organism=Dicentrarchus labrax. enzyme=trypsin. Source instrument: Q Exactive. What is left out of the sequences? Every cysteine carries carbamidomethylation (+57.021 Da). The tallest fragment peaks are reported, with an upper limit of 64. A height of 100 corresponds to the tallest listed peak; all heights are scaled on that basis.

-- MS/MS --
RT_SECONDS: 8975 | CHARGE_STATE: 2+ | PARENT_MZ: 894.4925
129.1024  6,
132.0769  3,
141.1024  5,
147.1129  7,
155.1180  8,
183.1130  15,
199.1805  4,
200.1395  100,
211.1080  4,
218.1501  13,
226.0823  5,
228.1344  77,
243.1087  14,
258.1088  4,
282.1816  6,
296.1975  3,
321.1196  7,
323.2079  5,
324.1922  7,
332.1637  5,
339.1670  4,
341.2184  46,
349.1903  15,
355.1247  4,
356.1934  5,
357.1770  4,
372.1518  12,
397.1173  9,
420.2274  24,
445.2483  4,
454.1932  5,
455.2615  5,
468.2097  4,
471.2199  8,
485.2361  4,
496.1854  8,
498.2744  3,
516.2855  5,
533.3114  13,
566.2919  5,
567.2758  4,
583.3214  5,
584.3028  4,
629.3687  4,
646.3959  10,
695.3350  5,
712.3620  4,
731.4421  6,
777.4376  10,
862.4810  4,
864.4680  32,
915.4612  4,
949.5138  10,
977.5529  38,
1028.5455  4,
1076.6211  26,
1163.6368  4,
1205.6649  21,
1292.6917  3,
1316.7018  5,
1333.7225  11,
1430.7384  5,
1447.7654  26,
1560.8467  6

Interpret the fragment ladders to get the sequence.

Neutral precursor mass: 1786.970 Da, from m/z 894.4925 at charge 2+.

From a start of water plus a proton (19.018), the y ions read from the C-terminal end:
y1 147.1129: +128.0951 = K
y2 218.1501: +71.0372 = A
y3 349.1903: +131.0402 = M
y4 420.2274: +71.0371 = A
y5 533.3114: +113.0840 = L/I
y6 646.3959: +113.0845 = L/I
y7 777.4376: +131.0417 = M
y8 864.4680: +87.0304 = S
y9 977.5529: +113.0849 = L/I
y10 1076.6211: +99.0682 = V
y11 1205.6649: +129.0438 = E
y12 1333.7225: +128.0576 = Q
y13 1447.7654: +114.0429 = N
y14 1560.8467: +113.0813 = L/I
Remainder from the last y ion to MH+: 227.13 = a gap that fits A + R, or L/I + N, or Q + V (order open)

In the b series, reading runs from the N-terminus and begins at a proton (1.007):
b2 228.1344: +227.1271 = a gap that fits A + R, or L/I + N, or Q + V (order open)
b3 341.2184: +113.0840 = L/I
b4 455.2615: +114.0431 = N
b5 583.3214: +128.0599 = Q
b6 712.3620: +129.0406 = E

Together the steps give <gap 227.1271>LNQEVLSMLLAMAK, with each open stretch written as its mass. I and L are not distinguished.

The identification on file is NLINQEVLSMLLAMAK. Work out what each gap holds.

The gap of 227.1271 is NL, calculated 227.127.
Whole peptide: calculated 1786.969 Da, measured 1786.970.

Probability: 0.99
Fragment matches: 129.1024 = y_1-H2O, 147.1129 = y_1, 200.1395 = a_2, 211.1080 = b_2-NH3, 218.1501 = y_2, 228.1344 = b_2, 243.1087 = int NQ, 258.1088 = int QE, 323.2079 = b_3-H2O, 324.1922 = b_3-NH3, 332.1637 = y_3-NH3, 339.1670 = int QEV-H2O, 341.2184 = b_3, 349.1903 = y_3, 356.1934 = int INQ, 357.1770 = int QEV, 372.1518 = int NQE, 420.2274 = y_4, 445.2483 = int LSML, 455.2615 = b_4, 471.2199 = int NQEV, 485.2361 = int INQE, 516.2855 = y_5-NH3, 533.3114 = y_5, 566.2919 = b_5-NH3, 583.3214 = b_5, 629.3687 = y_6-NH3, 646.3959 = y_6, 695.3350 = b_6-NH3, 712.3620 = b_6, 777.4376 = y_7, 864.4680 = y_8, 977.5529 = y_9, 1076.6211 = y_10, 1205.6649 = y_11, 1316.7018 = y_12-NH3, 1333.7225 = y_12, 1430.7384 = y_13-NH3, 1447.7654 = y_13, 1560.8467 = y_14